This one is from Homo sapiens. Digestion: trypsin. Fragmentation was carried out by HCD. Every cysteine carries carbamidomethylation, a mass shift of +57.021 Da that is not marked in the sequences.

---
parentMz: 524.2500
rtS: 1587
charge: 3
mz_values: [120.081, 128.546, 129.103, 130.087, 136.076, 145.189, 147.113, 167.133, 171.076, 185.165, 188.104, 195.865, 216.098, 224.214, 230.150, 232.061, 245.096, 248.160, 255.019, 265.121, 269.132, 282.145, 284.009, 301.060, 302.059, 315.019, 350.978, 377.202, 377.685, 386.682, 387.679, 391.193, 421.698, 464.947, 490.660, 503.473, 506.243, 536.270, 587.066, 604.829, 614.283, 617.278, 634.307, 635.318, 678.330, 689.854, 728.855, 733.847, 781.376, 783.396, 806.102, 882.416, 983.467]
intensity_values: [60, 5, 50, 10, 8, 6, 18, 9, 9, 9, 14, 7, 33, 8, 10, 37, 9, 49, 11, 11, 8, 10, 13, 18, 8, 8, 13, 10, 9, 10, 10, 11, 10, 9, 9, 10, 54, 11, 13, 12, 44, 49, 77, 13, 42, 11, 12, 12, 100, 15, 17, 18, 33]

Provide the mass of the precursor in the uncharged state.
1569.728 Da, obtained as 3 × (m/z − 1.00728).

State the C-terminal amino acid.
K, that is, lysine.

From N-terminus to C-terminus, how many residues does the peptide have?
It has 13 residues.

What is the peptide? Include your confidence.
NTKPM[Oxidation]TTFQEETK
Est. probability: 0.90

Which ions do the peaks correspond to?
147.113,y1 +K
248.160,y2 +T
377.202,y3 +E
506.243,y4 +E
634.307,y5 +Q
781.376,y6 +F
391.193,y6++
882.416,y7 +T
983.467,y8 +T
614.283,y10++ +PM[Oxidation]
678.330,y11++ +K
728.855,y12++ +T
216.098,b2 +NT
129.103,y1-H2O
130.087,y1-NH3
230.150,y2-H2O
617.278,y5-NH3
386.682,b7-H2O++
188.104,a2
245.096,int PM[Oxidation]
120.081,F immonium

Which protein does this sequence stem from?
Mitochondrial nucleoid-associated protein 1 (MTNAP1, Q9BSJ5), residues 125 to 137.

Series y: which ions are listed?
y1, y2, y3, y4, y5, y6, y7, y8, y10, y11 and y12.

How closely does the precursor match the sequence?
Calculated m/z 524.2521 implies an error of -4.0 ppm.